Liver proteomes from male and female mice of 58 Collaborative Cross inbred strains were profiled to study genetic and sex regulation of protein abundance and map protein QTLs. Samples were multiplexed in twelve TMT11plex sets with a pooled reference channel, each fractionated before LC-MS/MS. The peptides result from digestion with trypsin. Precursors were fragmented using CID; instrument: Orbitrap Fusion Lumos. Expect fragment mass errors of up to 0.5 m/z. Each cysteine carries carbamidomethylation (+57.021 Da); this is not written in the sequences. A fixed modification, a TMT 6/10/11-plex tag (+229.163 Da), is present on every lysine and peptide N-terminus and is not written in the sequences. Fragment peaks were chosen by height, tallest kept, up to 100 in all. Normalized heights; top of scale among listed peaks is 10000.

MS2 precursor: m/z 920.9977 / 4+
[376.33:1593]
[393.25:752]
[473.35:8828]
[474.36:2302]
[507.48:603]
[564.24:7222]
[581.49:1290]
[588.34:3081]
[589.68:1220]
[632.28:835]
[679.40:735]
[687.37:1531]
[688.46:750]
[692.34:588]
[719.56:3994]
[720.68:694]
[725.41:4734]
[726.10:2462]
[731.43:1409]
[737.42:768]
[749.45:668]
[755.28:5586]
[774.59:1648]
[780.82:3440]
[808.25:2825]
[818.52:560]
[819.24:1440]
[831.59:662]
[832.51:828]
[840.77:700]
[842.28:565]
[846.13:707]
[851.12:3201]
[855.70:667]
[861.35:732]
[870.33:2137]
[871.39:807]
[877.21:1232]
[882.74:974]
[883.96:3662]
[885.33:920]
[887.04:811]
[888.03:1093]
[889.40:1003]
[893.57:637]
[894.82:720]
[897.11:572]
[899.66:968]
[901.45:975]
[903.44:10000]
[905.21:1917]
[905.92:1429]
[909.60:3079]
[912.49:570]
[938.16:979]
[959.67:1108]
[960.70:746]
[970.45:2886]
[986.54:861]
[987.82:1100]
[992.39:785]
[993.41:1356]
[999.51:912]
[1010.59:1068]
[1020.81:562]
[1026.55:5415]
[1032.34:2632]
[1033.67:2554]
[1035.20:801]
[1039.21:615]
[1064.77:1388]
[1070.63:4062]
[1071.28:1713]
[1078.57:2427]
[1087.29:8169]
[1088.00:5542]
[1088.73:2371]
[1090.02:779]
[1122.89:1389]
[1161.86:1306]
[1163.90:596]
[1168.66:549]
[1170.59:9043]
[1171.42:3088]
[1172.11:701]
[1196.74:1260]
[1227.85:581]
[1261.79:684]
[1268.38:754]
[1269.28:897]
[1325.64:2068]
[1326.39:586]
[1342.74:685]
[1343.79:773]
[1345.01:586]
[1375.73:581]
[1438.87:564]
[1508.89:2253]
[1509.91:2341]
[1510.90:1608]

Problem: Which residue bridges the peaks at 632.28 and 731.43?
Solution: The peaks are 99.15 apart, matching valine (V) with residue mass 99.07.

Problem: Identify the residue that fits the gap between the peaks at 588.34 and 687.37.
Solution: The residue mass of valine (V) is 99.07, which matches the gap of 99.03.

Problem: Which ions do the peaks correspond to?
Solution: {"376.33": "y1", "473.35": "y2", "588.34": "y3", "687.37": "y4", "774.59": "y5", "861.35": "y6", "1033.67": "y8", "1342.74": "y11", "959.67": "y14^2", "1087.29": "y17^2", "725.41": "y17^3", "1122.89": "y18^2", "883.96": "y21^3", "1064.77": "y27^3", "393.25": "b1", "632.28": "b4", "731.43": "b5", "818.52": "b6", "1508.89": "b12", "882.74": "b15^2", "1170.59": "b18^2", "1268.38": "b20^2", "901.45": "b7-H2O", "1325.64": "y21^2 or y11-NH3", "474.36": "y2 iso1", "688.46": "y4 iso1", "1509.91": "b12 iso1"}

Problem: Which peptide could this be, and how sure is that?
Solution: YPAAVSTLEEM[Oxidation]APGTAFKPVIGDSSVDPK
Confidence: near certain, 99%

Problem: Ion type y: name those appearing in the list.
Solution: y1, y2, y3, y4, y5, y6, y8, y11, y14, y17, y18, y21 and y27.

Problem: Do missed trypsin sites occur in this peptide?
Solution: The peptide contains none.

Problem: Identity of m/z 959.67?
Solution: The signal at m/z 959.67 is annotated y14^2: the last 14 residues (AFKPVIGDSSVDPK), charge 2+.

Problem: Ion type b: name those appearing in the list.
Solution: b1, b4, b5, b6, b12, b15, b18 and b20.